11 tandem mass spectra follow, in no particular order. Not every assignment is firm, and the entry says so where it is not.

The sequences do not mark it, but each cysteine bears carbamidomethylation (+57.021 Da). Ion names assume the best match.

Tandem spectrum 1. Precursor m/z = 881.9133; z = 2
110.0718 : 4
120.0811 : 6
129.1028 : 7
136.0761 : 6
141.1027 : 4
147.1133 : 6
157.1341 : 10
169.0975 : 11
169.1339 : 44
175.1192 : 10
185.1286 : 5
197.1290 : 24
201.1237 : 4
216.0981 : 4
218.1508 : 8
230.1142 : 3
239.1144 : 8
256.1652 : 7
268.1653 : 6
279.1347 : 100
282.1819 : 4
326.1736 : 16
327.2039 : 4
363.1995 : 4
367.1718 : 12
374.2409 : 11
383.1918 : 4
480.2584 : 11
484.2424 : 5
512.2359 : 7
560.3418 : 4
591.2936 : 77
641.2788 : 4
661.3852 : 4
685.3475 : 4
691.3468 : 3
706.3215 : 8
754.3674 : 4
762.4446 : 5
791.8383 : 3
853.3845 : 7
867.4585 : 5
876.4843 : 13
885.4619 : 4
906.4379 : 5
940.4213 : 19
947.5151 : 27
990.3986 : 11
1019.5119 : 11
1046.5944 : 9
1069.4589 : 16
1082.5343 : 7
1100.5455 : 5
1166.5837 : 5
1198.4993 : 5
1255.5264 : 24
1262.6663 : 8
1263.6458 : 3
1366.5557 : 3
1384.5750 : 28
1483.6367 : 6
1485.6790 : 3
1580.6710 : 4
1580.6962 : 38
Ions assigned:
- 279.1347: y2 +PY
- 239.1144: b2 +TH
- 367.1718: b3 +Q
- 480.2584: b4 +L
- 691.3468: b6 +PN
- 906.4379: b8 +NT
- 1019.5119: b9 +I
- 1166.5837: b10 +F
- 940.4213: y8-H2O
- 110.0718: imm(H)
- 120.0811: imm(F)
- 136.0761: imm(Y)
Sequence: THQLPNNTIFCGTPY (prob. 99%)
Bonds covered: 8 of 14; Specificity: one end was not made by the enzyme

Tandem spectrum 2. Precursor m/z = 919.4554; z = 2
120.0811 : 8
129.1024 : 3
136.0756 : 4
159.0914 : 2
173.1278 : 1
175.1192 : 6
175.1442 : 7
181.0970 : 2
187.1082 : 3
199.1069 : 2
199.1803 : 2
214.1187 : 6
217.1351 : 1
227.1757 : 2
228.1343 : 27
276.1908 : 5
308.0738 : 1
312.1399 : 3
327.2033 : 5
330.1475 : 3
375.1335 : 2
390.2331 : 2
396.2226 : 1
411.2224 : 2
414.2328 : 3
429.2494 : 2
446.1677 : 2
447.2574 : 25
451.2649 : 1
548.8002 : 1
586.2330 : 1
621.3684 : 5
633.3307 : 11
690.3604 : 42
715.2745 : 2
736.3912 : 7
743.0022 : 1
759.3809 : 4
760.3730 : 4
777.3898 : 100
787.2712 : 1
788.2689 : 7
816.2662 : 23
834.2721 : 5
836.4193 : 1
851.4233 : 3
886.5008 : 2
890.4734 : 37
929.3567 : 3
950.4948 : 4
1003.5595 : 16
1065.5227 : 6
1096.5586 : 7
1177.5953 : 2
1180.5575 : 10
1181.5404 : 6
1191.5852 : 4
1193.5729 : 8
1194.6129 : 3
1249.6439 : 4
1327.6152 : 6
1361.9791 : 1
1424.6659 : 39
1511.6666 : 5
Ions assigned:
- 175.1192: y1 +R
- 451.2649: y3 +LY
- 621.3684: y5 +AV
- 736.3912: y6 +D
- 851.4233: y7 +D
- 950.4948: y8 +V
- 1065.5227: y9 +D
- 1180.5575: y10 +N[Deamidated]
- 1327.6152: y11 +F
- 1424.6659: y12 +P
- 228.1343: b2 +LN
- 327.2033: b3 +V
- 414.2328: b4 +S
- 396.2226: b4-H2O
- 447.2574: int(AVLY)
- 120.0811: imm(F)
- 136.0756: imm(Y)
Sequence: LNVSPFN[Deamidated]DVDDAVLYR (prob. 99%)
Bonds covered: 12 of 15

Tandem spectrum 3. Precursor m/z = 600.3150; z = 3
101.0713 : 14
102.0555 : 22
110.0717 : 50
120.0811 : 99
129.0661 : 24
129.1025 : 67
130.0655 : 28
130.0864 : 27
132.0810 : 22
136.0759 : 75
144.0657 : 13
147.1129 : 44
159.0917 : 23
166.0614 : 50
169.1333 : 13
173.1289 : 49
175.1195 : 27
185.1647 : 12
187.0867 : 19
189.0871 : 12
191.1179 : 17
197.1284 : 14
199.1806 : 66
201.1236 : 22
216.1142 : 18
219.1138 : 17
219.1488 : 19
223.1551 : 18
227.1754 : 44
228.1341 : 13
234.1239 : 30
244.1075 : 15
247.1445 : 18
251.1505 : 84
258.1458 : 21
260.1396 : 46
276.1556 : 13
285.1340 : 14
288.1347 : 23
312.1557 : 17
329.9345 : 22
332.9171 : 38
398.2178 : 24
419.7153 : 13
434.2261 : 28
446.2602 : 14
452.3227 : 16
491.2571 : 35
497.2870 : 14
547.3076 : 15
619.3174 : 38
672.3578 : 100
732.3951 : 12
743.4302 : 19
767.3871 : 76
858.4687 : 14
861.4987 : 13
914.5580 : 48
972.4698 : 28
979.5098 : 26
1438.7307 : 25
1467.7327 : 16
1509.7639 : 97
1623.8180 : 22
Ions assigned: nothing assigned
Sequence: unassigned

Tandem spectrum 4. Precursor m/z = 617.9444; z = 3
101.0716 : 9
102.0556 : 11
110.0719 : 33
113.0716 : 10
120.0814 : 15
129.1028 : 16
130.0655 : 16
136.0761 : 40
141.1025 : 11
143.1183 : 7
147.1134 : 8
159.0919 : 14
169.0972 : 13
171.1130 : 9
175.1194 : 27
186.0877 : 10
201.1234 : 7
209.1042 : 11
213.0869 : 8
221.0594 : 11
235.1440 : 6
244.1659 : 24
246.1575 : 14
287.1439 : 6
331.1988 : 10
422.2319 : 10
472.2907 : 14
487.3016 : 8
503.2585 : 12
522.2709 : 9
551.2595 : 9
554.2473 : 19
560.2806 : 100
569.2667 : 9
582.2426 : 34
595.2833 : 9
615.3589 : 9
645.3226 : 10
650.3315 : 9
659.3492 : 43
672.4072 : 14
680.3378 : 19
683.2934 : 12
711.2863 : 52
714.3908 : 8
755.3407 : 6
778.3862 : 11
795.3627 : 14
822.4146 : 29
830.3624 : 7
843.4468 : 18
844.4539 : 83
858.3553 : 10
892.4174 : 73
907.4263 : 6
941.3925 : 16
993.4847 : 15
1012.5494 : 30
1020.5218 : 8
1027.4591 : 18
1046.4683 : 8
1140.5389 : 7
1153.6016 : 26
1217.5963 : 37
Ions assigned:
- 175.1194: y1 +R
- 680.3378: y5
- 795.3627: y6 +D
- 892.4174: y7 +P
- 1140.5389: y9 +FT
- 582.2426: b5
- 711.2863: b6 +E
- 858.3553: b7 +F
- 941.3925: b8-H2O
- 554.2473: a5
- 683.2934: a6
- 830.3624: a7
- 102.0556: imm(E)
- 110.0719: imm(H)
- 120.0814: imm(F)
- 136.0761: imm(Y)
Sequence: HGYSHEFTPDEVNYR selected as M+1 (prob. 99%)
Bonds covered: 7 of 14

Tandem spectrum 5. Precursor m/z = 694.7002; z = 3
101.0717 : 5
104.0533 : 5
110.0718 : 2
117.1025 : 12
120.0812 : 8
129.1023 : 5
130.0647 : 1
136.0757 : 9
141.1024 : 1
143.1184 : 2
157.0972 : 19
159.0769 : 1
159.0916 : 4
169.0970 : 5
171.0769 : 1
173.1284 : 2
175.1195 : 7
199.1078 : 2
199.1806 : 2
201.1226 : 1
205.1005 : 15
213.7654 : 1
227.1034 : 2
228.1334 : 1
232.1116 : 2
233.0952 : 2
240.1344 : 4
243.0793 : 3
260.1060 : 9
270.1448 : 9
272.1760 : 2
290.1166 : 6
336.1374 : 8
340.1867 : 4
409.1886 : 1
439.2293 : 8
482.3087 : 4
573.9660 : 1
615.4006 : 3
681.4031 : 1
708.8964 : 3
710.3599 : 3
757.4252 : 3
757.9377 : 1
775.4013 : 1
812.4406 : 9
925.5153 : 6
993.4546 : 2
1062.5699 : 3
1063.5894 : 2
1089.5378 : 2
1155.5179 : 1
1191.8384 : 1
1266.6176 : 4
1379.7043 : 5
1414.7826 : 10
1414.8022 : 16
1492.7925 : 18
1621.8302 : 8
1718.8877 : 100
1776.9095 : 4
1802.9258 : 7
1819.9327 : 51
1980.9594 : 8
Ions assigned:
- 175.1195: y1 +R
- 482.3087: y4 +PPI
- 681.4031: y6 +AQ
- 812.4406: y7 +M
- 925.5153: y8 +I
- 1062.5699: y9 +H
- 1414.8022: y13
- 757.4252: y14++ +V
- 233.0952: b2 +TM
- 290.1166: b3 +G
- 205.1005: a2
- 101.0717: imm(Q)
- 104.0533: imm(M)
- 110.0718: imm(H)
- 120.0812: imm(F)
Sequence: TMGFMVPAALHIMAQPPIR selected as M+1 (prob. 99%)
Bonds covered: 10 of 18

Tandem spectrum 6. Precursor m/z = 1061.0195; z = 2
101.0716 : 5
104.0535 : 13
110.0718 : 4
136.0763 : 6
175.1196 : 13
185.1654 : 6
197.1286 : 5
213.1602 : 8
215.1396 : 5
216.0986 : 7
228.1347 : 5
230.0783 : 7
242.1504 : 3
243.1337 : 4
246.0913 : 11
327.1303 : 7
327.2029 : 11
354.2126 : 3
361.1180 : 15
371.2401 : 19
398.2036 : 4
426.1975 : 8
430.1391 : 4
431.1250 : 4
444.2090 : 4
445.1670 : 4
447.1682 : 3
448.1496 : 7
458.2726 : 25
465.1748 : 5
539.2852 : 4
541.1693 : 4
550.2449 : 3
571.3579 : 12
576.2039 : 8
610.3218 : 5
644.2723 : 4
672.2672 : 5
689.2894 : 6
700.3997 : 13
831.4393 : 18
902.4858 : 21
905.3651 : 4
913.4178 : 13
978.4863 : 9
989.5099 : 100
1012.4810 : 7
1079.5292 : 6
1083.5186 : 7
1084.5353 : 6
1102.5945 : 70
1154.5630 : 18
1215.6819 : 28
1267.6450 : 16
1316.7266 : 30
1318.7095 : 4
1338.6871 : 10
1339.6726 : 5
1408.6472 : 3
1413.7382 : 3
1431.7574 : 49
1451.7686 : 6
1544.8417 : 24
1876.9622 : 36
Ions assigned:
- 175.1196: y1 +R
- 371.2401: y3 +PV
- 458.2726: y4 +S
- 571.3579: y5 +L
- 700.3997: y6 +E
- 831.4393: y7 +M
- 902.4858: y8 +A
- 989.5099: y9 +S
- 1102.5945: y10 +I
- 1215.6819: y11 +L
- 1316.7266: y12 +T
- 1431.7574: y13 +D
- 1544.8417: y14 +L
- 246.0913: b2 +MN
- 361.1180: b3 +D
- 448.1496: b4 +S
- 576.2039: b5 +Q
- 689.2894: b6 +L
- 905.3651: b8 +DT
- 354.2126: y3-NH3
- 1413.7382: y13-H2O
- 430.1391: b4-H2O
- 431.1250: b4-NH3
- 672.2672: b6-NH3
- 197.1286: int(PV)
- 215.1396: int(TL)
- 216.0986: int(SQ)
- 230.0783: int(ND)
- 242.1504: int(QL)
- 243.1337: int(EL)
- 444.2090: int(DSQL)
- 445.1670: int(NDSQ)
- 101.0716: imm(Q)
- 104.0535: imm(M)
Sequence: MNDSQLDTLISAMELSPVR selected as M+1 (prob. 99%)
Bonds covered: 16 of 18

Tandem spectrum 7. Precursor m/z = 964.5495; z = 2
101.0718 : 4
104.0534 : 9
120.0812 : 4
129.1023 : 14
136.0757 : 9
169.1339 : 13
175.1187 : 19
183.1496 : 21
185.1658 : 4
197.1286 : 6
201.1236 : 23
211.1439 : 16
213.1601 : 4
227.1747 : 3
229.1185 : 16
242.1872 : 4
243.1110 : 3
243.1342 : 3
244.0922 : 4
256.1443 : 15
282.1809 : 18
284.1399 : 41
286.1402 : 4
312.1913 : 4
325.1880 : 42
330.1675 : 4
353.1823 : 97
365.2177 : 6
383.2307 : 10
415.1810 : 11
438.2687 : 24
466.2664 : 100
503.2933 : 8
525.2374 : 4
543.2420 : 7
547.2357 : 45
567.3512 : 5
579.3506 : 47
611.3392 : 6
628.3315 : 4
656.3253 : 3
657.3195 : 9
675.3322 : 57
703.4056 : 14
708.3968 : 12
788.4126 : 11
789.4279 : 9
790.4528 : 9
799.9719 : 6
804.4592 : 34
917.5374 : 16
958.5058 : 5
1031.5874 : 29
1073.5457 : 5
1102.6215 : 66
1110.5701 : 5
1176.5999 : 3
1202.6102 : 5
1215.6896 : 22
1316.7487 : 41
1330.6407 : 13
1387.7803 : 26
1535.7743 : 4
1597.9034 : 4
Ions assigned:
- 175.1187: y1 +R
- 503.2933: y4 +NLT
- 703.4056: y6 +SI
- 804.4592: y7 +T
- 917.5374: y8 +L
- 1031.5874: y9 +N
- 1102.6215: y10 +A
- 1215.6896: y11 +L
- 1316.7487: y12 +T
- 1387.7803: y13 +A
- 1597.9034: y15 +PL
- 229.1185: b2 +DI
- 330.1675: b3 +T
- 611.3392: b6 +PLA
- 790.4528: y15-H2O++
- 201.1236: a2
- 282.1809: int(PLA)
- 312.1913: int(ITP)
- 383.2307: int(TPLA)
- 567.3512: int(PLATLA)
Sequence: DITPLATLANLTSINLTR selected as M+1 (prob. 99%)
Bonds covered: 12 of 17

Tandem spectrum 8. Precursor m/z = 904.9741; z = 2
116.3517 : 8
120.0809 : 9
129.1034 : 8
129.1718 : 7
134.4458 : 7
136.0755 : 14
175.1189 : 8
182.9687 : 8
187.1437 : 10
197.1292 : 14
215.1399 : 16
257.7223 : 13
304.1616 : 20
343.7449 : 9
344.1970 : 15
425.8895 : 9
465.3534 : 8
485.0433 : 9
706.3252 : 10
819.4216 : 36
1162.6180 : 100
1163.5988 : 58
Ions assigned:
- 175.1189: y1 +R
- 304.1616: y2 +E
- 819.4216: y7
- 1162.6180: y10 +PFV
- 215.1399: b2 +LT
- 197.1292: b2-H2O
- 187.1437: a2
- 344.1970: int(PFV)
- 120.0809: imm(F)
Sequence: LTIN[Deamidated]GFPFVILSSDER (prob. 90%)
Bonds covered: 5 of 15

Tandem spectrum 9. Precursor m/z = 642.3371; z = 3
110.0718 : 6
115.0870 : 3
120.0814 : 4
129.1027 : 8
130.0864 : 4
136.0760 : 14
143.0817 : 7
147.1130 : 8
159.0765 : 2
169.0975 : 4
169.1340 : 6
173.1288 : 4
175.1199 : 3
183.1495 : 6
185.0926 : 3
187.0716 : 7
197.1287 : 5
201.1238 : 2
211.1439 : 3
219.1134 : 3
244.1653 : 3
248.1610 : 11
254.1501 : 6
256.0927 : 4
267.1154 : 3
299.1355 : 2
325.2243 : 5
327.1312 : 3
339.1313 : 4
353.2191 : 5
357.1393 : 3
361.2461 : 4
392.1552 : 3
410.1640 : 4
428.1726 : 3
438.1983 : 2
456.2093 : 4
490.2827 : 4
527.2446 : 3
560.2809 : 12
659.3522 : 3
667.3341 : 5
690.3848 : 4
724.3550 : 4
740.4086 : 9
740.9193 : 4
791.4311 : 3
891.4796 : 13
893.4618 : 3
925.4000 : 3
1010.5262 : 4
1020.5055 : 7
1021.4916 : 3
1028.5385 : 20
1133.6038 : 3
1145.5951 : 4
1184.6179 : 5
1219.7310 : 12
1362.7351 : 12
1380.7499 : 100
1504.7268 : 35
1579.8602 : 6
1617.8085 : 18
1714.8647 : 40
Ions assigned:
- 147.1130: y1 +K
- 248.1610: y2 +T
- 361.2461: y3 +I
- 490.2827: y4 +E
- 891.4796: y8
- 1028.5385: y9 +H
- 1184.6179: y11 +GV
- 1380.7499: y13 +PV
- 740.4086: y14++ +V
- 187.0716: b2 +AN[Deamidated]
- 129.1027: y1-H2O
- 130.0864: y1-NH3
- 1010.5262: y9-H2O
- 1362.7351: y13-H2O
- 327.1312: b4-H2O
- 527.2446: b6-H2O
- 724.3550: b8-NH3
- 159.0765: a2
- 169.1340: int(VP-CO)
- 173.1288: int(TV-CO)
- 197.1287: int(VP)
- 201.1238: int(TV)
- 254.1501: int(PVG)
- 353.2191: int(VPVG)
- 110.0718: imm(H)
Sequence: AN[Deamidated]GTTVPVGVHTSNVEITK (prob. 98%)
Bonds covered: 10 of 18

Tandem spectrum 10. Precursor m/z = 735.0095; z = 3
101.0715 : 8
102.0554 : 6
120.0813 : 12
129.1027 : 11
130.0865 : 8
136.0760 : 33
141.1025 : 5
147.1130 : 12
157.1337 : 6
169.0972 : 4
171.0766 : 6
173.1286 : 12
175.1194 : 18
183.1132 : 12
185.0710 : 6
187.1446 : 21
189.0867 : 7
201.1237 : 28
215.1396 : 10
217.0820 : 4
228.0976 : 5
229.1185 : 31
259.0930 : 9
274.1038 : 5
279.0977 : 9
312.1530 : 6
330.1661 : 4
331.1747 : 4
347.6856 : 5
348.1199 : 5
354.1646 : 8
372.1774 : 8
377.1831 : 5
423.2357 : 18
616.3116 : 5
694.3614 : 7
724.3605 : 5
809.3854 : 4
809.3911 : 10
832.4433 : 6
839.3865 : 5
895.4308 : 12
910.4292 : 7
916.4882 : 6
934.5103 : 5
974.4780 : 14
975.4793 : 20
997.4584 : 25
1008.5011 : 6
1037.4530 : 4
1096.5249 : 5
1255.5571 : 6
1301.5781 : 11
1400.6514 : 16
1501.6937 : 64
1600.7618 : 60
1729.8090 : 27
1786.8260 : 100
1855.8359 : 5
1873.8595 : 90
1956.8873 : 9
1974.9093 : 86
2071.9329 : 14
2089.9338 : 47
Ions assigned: nothing assigned
Sequence: no confident match

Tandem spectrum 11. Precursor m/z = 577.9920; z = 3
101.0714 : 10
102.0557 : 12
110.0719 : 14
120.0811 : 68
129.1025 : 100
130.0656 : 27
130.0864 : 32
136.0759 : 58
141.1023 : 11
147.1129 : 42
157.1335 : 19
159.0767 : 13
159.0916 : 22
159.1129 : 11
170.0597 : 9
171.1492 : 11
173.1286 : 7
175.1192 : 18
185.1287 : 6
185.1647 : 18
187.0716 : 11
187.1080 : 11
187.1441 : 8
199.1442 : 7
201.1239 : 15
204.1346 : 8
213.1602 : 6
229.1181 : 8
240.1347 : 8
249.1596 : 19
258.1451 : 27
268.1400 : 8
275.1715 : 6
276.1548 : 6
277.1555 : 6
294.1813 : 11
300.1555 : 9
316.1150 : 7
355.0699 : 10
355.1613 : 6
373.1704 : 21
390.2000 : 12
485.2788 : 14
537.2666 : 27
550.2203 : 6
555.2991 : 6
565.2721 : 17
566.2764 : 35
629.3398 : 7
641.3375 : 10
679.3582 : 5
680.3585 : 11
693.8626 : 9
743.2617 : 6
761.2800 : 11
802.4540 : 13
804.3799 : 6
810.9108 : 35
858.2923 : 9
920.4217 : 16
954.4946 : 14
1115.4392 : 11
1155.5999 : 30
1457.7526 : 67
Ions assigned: nothing assigned
Sequence: not identified

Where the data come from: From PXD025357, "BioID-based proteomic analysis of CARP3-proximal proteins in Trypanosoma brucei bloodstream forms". The sample derives from Trypanosoma brucei. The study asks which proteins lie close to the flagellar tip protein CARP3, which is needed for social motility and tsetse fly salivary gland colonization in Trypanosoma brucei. The proteins underwent trypsin digestion. Note that the instrument was Q Exactive. The peak lists were processed by MaxQuant, which moves fragments of known charge to their 1+ m/z.